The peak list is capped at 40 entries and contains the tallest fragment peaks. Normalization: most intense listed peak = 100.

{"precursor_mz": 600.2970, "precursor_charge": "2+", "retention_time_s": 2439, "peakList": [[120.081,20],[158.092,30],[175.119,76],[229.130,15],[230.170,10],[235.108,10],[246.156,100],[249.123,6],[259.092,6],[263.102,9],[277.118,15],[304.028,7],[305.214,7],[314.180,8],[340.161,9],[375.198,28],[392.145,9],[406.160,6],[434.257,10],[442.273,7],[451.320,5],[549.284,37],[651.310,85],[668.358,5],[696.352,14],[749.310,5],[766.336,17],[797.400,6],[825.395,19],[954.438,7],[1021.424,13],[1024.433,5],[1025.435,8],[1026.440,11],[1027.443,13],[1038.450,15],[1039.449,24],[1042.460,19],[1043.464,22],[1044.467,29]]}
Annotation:
* 120.081 = Imm-F
* 158.092 = y1-NH3
* 175.119 = y1
* 229.130 = y2-NH3
* 235.108 = DF-CO internal
* 246.156 = y2
* 249.123 = FE-CO internal
* 259.092 = EE internal
* 263.102 = DF internal
* 277.118 = FE internal
* 305.214 = cleaved tag
* 375.198 = y3
* 392.145 = DFE internal
* 406.160 = FEE internal
* 434.257 = b1
* 549.284 = b2
* 651.310 = y5
* 668.358 = a3
* 696.352 = b3
* 749.310 = y6-NH3
* 766.336 = y6
* 797.400 = a4
* 825.395 = b4
* 954.438 = b5
Best match: [TMTpro]-EDFEEAR
Chance of being right: 99%
Molecular formula: C45[13C]7H79N11[15N]2O19 | Monoisotopic mass: 1198.5791 Da | Matched intensity: 72% | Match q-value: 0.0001

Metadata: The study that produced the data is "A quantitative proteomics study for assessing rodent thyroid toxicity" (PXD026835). The sample derives from Rattus norvegicus. Experimental condition: strain: Wistar (RjHan:WI), male; material: liver; fraction: 2. The digesting enzyme was trypsin. Data were collected with HCD fragmentation on Q Exactive HF.